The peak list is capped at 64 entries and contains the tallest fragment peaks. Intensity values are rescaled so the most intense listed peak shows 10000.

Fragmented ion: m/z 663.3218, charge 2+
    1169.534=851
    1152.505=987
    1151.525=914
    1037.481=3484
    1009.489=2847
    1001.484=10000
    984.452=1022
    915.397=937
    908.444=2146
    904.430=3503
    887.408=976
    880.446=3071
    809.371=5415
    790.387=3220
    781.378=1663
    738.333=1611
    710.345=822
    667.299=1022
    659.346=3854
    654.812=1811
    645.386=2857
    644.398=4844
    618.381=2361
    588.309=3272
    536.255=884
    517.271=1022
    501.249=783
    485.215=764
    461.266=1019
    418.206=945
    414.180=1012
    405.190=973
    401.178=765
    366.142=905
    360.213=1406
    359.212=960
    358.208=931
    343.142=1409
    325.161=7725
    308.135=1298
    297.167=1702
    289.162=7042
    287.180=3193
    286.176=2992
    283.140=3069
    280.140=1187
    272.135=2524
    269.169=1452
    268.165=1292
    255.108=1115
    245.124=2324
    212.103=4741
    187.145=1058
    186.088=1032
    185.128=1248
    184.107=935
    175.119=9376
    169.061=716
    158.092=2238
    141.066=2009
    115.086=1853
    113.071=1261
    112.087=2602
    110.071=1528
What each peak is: 175.119 [y1 +R]; 289.162 [y2 +N]; 418.206 [y3 +E]; 517.271 [y4 +V]; 588.309 [y5 +A]; 659.346 [y6 +A]; 790.387 [y7 +M]; 904.430 [y8 +N]; 1001.484 [y9 +P]; 501.249 [y9²⁺]; 169.061 [b2 +D[Dehydrated]A]; 325.161 [b3 +R]; 536.255 [b5 +PN]; 667.299 [b6 +M]; 738.333 [b7 +A]; 809.371 [b8 +A]; 405.190 [b8²⁺]; 908.444 [b9 +V]; 1037.481 [b10 +E]; 1151.525 [b11 +N]; 158.092 [y1-NH3]; 272.135 [y2-NH3]; 401.178 [y3-NH3]; 887.408 [y8-NH3]; 984.452 [y9-NH3]; 308.135 [b3-NH3]; 141.066 [a2]; 297.167 [a3]; 710.345 [a7]; 781.378 [a8]; 880.446 [a9]; 1009.489 [a10]; 654.812 [p-NH3²⁺]; 184.107 [int. PN-CO]; 212.103 [int. PN]; 343.142 [int. PNM]; 414.180 [int. PNMA]; 485.215 [int. PNMAA]; 112.087 [immonium R-NH3]
Possible identities:
* D[Dehydrated]ARPNMAAVENR (probable, 85%)
Modifications: dehydration on D1; Molecular formula: C53H88N20O18S; Theoretical neutral mass: 1324.6306 Da; Intensity explained: 71%; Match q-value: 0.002; Protein: NUDIX domain-containing protein (JK351_12485, A0A8T5C3S2); Residues: 177-188; Taxon: Haloferax volcanii; Precursor neutral mass: 1324.629 Da; Order taken from the database: D1-A2

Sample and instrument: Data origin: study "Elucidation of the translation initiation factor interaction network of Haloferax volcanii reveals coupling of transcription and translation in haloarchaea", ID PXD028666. In terms of species, the sample is from Haloferax volcanii. Sample details: material: cytoplasmic extract, nickel affinity eluate; extract: His6-tag co-affinity isolation, tryptic digest. Enzyme: trypsin. Tandem mass spectra were obtained on LTQ Orbitrap Velos by means of HCD fragmentation.